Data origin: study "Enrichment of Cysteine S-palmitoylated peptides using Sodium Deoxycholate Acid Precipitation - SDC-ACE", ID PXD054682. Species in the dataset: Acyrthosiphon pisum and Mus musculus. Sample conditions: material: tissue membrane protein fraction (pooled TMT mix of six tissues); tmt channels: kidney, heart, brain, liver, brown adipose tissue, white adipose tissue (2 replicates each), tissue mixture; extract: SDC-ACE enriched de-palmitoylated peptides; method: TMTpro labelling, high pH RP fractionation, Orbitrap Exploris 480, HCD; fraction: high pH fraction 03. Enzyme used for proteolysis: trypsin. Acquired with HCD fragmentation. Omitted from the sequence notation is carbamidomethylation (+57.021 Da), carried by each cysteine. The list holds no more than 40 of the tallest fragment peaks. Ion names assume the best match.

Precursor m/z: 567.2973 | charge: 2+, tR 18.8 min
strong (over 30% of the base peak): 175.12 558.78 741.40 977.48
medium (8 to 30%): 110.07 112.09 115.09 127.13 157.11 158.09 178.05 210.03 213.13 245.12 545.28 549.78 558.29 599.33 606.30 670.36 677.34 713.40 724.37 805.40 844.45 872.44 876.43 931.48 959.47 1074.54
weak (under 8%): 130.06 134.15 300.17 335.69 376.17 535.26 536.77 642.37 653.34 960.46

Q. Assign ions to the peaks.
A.
175.12	y1 +R
535.26	y5
606.30	y6 +A
677.34	y7 +A
805.40	y8 +Q
876.43	y9 +A
977.48	y10 +T
599.33	b6
300.17	b6^2+
670.36	b7 +A
335.69	b7^2+
741.40	b8 +A
872.44	b9 +M
959.47	b10 +S
157.11	y1-H2O
158.09	y1-NH3
245.12	y2-NH3
376.17	y3-NH3
960.46	y10-NH3
653.34	b7-NH3
724.37	b8-NH3
642.37	a7
713.40	a8
844.45	a9
931.48	a10
558.29	precursor-H2O^2+
558.78	precursor-NH3^2+
112.09	immonium R-NH3

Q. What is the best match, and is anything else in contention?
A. RTAQAAAAMSR, probability 99%

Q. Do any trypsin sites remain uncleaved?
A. Yes: after R1 (1 in all).

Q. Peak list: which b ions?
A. b6, b7, b8, b9 and b10.

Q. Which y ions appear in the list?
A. y1, y5, y6, y7, y8, y9 and y10.